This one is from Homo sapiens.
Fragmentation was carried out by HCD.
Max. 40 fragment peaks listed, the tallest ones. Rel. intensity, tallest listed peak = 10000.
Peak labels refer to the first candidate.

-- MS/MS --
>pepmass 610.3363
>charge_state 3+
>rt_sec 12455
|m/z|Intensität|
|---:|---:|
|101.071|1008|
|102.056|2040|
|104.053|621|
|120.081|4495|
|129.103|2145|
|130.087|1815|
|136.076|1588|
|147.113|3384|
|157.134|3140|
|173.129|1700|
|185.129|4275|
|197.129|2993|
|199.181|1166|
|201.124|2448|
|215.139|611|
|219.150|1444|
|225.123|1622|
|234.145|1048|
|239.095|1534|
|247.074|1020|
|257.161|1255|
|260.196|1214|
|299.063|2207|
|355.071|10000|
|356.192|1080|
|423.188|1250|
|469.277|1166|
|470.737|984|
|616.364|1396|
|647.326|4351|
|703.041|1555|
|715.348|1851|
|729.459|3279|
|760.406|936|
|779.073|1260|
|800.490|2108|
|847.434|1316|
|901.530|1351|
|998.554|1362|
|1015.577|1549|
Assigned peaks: y1+ +K (147.113); y2+ +L (260.196); y5+ +QEV (616.364); y6+ +L (729.459); y7+ +A (800.490); y8+ +T (901.530); y9+ +N (1015.577); b2+ +IA (185.129); b6+ (469.277); b8+ +MD (715.348); y1-H2O+ (129.103); y1-NH3+ (130.087); y9-NH3+ (998.554); a2+ (157.134); Q immonium (101.071); E immonium (102.056); M immonium (104.053)
Interpretation: IAAGGVMDVNTALQEVLK
Match probability: 0.99
Mods: none
Precursor mass error: +5.8 ppm
Backbone bonds with an ion: 10 of 17
Source protein: Small ribosomal subunit protein eS12 (RPS12, P25398)
Observed mass: 1827.987 Da
Order not fixed by the main ion series: I1-A2, A3-V6, M7-D8, Q14-V16